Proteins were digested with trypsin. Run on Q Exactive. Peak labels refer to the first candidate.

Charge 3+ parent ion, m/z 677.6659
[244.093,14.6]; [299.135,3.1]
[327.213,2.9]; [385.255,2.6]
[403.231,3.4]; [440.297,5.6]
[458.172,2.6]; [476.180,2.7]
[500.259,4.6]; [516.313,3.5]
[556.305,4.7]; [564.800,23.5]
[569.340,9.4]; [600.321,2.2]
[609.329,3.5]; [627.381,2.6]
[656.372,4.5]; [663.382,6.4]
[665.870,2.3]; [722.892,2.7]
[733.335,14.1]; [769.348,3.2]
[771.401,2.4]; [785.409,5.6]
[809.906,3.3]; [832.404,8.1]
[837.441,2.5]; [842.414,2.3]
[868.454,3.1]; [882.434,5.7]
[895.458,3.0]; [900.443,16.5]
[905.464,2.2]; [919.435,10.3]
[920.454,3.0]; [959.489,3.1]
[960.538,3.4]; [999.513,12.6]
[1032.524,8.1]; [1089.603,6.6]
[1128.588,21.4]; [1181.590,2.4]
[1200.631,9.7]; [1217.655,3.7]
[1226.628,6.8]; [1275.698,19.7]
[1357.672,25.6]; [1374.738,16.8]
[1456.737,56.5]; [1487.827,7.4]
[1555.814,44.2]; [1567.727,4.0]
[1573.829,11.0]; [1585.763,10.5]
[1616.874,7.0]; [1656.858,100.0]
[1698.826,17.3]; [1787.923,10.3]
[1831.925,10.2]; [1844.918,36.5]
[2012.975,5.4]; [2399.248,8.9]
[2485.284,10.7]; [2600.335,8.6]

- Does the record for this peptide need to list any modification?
  Yes (carbamidomethylation on C11).

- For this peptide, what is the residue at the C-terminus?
  Arginine (R).

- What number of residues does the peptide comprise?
  Residue count: 18.

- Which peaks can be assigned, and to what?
  385.255: y_3
627.381: y_5
556.305: y_9 2+
1226.628: y_10
1357.672: y_11
1456.737: y_12
1555.814: y_13
1656.858: y_14
1844.918: y_16
244.093: b_3
476.180: b_5
458.172: b_5-H2O

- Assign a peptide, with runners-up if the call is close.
  DAGMTVVMDRC[Carbamidomethyl]PAIEIPR, 0.99

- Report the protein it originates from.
  Cytoplasmic protein (STM14_1223, A0A0F6AZP2, Salmonella typhimurium), residues 116 to 133 (shared; other genes: 12).

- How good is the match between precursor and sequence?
  Using the theoretical m/z of 677.6655, one obtains an error of +0.6 ppm.

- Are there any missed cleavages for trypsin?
  The peptide has 1, after R10.

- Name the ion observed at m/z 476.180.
  You are looking at b_5 at m/z 476.180, which corresponds to the first 5 residues (DAGMT), charge 1+.